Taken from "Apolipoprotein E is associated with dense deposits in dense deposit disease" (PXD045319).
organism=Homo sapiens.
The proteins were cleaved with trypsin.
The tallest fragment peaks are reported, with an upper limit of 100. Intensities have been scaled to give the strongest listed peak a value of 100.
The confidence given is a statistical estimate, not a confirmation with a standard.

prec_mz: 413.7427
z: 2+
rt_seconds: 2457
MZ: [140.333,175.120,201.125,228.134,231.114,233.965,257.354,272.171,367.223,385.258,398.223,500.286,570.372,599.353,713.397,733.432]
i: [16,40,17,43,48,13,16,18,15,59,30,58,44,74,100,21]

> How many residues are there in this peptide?
A total of 7 residues.

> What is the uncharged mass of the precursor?
825.471 Da, found by subtracting 1.00728 from the m/z and multiplying the difference by 2.

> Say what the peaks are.
y1 175.120, y2 272.171, y3 385.258, y4 500.286, y5 599.353, y6 713.397, b2 228.134

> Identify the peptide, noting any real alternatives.
LNVN[+0.9840]LPR
Posterior probability: 0.99
Other candidates: none close